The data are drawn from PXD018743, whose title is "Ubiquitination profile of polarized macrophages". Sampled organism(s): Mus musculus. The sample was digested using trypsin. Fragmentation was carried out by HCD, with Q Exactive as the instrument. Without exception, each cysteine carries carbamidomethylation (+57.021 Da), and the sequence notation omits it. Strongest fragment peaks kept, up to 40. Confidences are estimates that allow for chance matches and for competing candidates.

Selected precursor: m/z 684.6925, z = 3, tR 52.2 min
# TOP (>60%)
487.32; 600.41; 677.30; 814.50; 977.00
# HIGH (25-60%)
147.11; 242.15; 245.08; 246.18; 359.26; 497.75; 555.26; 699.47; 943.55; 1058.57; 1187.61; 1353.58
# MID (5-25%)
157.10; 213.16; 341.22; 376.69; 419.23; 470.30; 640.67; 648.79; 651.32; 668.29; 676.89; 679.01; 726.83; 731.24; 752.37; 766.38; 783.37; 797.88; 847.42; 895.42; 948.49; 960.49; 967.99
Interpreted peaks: 147.11 is y1+ +K; 246.18 is y2+ +V; 359.26 is y3+ +I; 487.32 is y4+ +Q; 600.41 is y5+ +I; 699.47 is y6+ +V; 814.50 is y7+ +D; 943.55 is y8+ +E; 1058.57 is y9+ +D; 1187.61 is y10+ +E; 948.49 is y15++; 977.00 is y16++ +G; 157.10 is b2+ +VG; 651.32 is b5+ +K[+114.0429]DH; 752.37 is b6+ +T; 376.69 is b6++; 497.75 is b8++ +LE; 555.26 is b9++ +D; 1353.58 is b11+ +ED; 677.30 is b11++; 726.83 is b12++ +V; 783.37 is b13++ +I; 470.30 is y4-NH3+; 967.99 is y16-H2O++; 668.29 is b11-H2O++; 895.42 is b15-NH3++; 679.01 is prec-NH3+++; 213.16 is int. VI; 242.15 is int. IQ; 245.08 is int. ED; 341.22 is int. VIQ
Best candidate: VGK[+114.0429]DHTLEDEDVIQIVK (prob. 99%)
Theoretical neutral mass: 2051.0535 Da | Matched intensity: 91% | Protein's organism: Mus musculus | Order not shown by the fragments: K3-H5